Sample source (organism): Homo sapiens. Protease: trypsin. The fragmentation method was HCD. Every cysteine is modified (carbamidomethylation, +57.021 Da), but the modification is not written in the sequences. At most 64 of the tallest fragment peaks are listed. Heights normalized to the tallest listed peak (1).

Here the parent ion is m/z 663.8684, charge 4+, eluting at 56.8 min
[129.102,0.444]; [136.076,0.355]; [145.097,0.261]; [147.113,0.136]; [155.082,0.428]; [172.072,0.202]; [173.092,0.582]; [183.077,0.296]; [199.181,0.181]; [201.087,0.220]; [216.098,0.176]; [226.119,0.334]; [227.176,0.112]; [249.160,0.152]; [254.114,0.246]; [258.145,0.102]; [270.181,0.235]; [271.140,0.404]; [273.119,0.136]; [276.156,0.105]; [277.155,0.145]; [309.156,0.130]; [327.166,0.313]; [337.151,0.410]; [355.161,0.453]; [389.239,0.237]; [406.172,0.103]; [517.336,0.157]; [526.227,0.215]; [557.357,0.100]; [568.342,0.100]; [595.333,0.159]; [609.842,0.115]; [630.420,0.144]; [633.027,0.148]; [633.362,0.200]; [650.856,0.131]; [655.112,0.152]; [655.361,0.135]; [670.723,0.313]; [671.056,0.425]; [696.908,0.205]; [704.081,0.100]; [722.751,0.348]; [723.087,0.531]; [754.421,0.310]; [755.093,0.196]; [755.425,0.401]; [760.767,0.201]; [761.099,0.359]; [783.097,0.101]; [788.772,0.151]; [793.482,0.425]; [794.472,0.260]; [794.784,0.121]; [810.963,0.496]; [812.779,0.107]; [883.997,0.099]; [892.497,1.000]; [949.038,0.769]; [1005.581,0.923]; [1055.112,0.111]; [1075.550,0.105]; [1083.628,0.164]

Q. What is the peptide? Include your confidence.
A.
1. EAATNGVLLYLDKEDKVYLKLEK (prob. 99%)

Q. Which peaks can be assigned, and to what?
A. 892.497 is y14^2; 1005.581 is y16^2; 949.038 is y15^2; 173.092 is a2; 723.087 is y18^3 M+1; 810.963 is y13^2; 355.161 is b4-H2O; 129.102 is y1-H2O; 793.482 is y6; 671.056 is y16^3 M+1; 271.140 is int NGV; 761.099 is y19^3 M+1; 136.076 is immonium Y; 722.751 is y18^3; 670.723 is y16^3; 754.421 is y12^2; 183.077 is b2-H2O; 254.114 is b3-H2O; 389.239 is y3; 270.181 is int GVL; 201.087 is b2; 526.227 is b6-H2O; 696.908 is y11^2; 172.072 is int NG; 760.767 is y19^3; 633.362 is y15^3 M+1; 199.181 is int LL-CO; 216.098 is int TN; 1083.628 is y18^2; 595.333 is y14^3; 517.336 is y4; 249.160 is int LY-CO; 633.027 is y15^3; 277.155 is int LY; 630.420 is y5; 147.113 is y1; 273.119 is int TNG; 227.176 is int LL; 1055.112 is y17^2; 276.156 is y2; 258.145 is y2-H2O; 568.342 is y9^2

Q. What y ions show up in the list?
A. y1, y2, y3, y4, y5, y6, y9, y11, y12, y13, y14, y15, y16, y17, y18 and y19.

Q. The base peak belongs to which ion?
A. Ion: y14^2. m/z: 892.497. Corresponds to the last 14 residues (YLDKEDKVYLKLEK), charge 2+.

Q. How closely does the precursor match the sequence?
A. Calc. m/z 663.8678, error +0.9 ppm.